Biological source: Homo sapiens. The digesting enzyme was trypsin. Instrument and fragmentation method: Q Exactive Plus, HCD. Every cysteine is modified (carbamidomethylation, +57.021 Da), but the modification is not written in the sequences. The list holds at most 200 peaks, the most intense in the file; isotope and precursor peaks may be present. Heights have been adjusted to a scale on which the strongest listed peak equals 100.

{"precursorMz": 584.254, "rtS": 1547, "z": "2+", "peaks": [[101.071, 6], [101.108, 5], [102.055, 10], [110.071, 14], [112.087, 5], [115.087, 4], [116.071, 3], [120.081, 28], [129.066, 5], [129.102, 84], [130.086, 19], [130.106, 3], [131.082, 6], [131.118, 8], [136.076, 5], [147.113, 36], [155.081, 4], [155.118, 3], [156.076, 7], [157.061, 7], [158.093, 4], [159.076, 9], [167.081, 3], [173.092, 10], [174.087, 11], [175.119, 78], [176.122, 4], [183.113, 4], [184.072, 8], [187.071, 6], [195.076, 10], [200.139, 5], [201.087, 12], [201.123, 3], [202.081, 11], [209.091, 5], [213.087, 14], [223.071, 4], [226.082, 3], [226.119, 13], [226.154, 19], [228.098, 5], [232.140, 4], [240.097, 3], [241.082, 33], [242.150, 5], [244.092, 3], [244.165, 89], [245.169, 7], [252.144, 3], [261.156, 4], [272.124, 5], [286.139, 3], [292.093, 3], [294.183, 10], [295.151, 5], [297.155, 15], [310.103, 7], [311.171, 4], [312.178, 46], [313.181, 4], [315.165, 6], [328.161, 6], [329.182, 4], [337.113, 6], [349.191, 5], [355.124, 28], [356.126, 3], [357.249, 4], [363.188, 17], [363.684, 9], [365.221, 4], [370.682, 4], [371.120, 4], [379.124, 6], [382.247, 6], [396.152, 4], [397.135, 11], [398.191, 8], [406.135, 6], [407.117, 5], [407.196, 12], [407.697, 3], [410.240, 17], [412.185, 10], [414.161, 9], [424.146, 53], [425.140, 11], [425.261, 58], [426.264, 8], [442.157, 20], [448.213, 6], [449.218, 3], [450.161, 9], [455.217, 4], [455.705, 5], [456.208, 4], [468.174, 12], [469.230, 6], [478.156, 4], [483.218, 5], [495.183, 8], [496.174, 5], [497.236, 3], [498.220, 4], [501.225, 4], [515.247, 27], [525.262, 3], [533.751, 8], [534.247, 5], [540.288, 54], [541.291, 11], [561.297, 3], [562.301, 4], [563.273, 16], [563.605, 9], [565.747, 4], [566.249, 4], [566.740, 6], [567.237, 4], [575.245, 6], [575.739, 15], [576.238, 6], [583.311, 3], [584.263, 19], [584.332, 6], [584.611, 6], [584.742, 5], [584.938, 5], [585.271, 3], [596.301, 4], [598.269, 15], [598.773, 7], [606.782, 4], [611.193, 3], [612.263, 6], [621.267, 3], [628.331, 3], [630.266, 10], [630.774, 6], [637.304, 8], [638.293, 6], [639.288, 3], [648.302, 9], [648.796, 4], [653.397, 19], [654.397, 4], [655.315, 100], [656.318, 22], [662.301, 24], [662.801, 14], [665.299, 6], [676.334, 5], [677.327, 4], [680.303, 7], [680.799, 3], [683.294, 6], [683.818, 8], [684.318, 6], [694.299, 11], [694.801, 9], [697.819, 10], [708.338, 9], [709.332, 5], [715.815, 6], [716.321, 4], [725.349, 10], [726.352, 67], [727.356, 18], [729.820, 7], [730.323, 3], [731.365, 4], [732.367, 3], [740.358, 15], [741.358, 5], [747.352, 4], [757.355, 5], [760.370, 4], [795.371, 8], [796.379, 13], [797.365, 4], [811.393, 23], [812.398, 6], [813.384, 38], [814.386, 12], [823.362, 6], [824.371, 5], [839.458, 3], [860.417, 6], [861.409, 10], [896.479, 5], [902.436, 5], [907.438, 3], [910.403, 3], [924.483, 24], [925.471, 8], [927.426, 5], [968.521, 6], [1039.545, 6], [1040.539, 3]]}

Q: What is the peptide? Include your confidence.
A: [-17.0265]-QENSADDLHR
How sure: 99%
Close rivals: none close

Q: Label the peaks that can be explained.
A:
101.071: imm. Q
102.055: imm. E
110.071: imm. H
112.087: imm. R-NH3
131.082: internal SA-CO
158.093: y1-NH3
159.076: internal SA
174.087: internal NS-CO
175.119: y1
176.122: y1 M+1
184.072: internal NS-H2O
187.071: internal AD
202.081: internal NS
213.087: a2
223.071: b2-H2O
226.082: internal EN-H2O
241.082: b2
244.092: internal EN
295.151: y2-NH3
312.178: y2
313.181: y2 M+1
328.161: y5++
337.113: b3-H2O
355.124: b3
356.126: b3 M+1
398.191: y7-H2O++
407.196: y7++
407.697: y7++ M+1
414.161: a4
424.146: b4-H2O
425.261: y3
426.264: y3 M+1
442.157: b4
455.705: y8-NH3++
456.208: y8-NH3++ M+1
495.183: b5-H2O
540.288: y4
541.291: y4 M+1
575.245: precursor-H2O++
575.739: precursor-NH3++
576.238: precursor-NH3++ M+1
611.193: b6-NH3
637.304: y5-H2O
638.293: y5-NH3
655.315: y5
656.318: y5 M+1
708.338: y6-H2O
709.332: y6-NH3
726.352: y6
727.356: y6 M+1
795.371: y7-H2O
813.384: y7
814.386: y7 M+1
910.403: y8-NH3
927.426: y8
Probable second peptide in the scan: KAEADPQAIPK/2 at m/z 584.32, with y1 147.113, b2 200.139, y2 244.165, b3 329.182, y3 357.249, b5 515.247, y6 653.397, b7 740.358, b8 811.393, y8 839.458, b9 924.483, y10 1039.545